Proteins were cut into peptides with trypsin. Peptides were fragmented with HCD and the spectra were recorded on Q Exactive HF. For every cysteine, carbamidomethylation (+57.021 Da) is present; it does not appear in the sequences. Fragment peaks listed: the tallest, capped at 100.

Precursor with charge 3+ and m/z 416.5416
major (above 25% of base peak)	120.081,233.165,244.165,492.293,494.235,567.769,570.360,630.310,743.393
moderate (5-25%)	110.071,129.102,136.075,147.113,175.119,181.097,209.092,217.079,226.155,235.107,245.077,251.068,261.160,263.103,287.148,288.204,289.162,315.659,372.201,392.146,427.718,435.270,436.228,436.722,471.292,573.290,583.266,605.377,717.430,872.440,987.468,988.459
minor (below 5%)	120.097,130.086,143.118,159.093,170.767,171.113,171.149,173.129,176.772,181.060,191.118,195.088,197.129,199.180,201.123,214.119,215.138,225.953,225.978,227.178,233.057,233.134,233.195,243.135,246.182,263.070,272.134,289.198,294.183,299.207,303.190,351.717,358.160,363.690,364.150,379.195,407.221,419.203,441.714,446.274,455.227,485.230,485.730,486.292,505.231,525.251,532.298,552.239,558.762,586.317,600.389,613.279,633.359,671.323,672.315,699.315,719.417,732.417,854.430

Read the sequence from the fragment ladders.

From precursor m/z 416.5416 and charge 3+, the neutral mass comes to 1246.603 Da.

y ions: C-terminus first, starting mass water plus a proton (19.018):
y1 175.119: +156.101 = R
y2 289.162: +114.043 = N
y3 436.228: +147.066 = F
y4 573.290: +137.062 = H
y5 630.310: +57.020 = G
y6 743.393: +113.083 = L/I
y7 872.440: +129.047 = E
y8 987.468: +115.028 = D
Step from the final y ion to the whole peptide (MH+): 260.14 = a gap consistent with F + L/I

The b series goes from the N-terminus, and its starting value is a proton (1.007):
b2 261.160: +260.153 = a gap consistent with F + L/I
b4 505.231: +244.071 = a gap consistent with D + E, or M(+15.99) + P

These singly charged ions give only part of the sequence: {260.153}DELGHFNR. Any L could be I.

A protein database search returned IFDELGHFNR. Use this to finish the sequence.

260.153 = IF (calculated 260.152)
Calculated mass 1246.609 Da; observed 1246.603 Da.

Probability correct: 90%
Peak identities: 110.07 is imm(H) | 120.08 is imm(F) | 143.12 is int. LG-CO | 171.11 is int. LG | 175.12 is y1 | 195.09 is int. GH | 215.14 is int. EL-CO | 233.17 is a2 | 235.11 is int. FD-CO | 243.14 is int. EL | 245.08 is int. DE | 261.16 is b2 | 263.10 is int. FD | 272.13 is y2-NH3 | 287.15 is y4²⁺ | 289.16 is y2 | 315.66 is y5²⁺ | 358.16 is int. DEL | 363.69 is y6-NH3²⁺ | 372.20 is y6²⁺ | 392.15 is int. FDE | 419.20 is y3-NH3 | 427.72 is y7-H2O²⁺ | 436.23 is y3 | 436.72 is y7²⁺ | 485.23 is y8-H2O²⁺ | 494.24 is y8²⁺ | 505.23 is b4 | 558.76 is y9-H2O²⁺ | 567.77 is y9²⁺ | 573.29 is y4 | 613.28 is y5-NH3 | 630.31 is y5 | 743.39 is y6 | 854.43 is y7-H2O | 872.44 is y7 | 987.47 is y8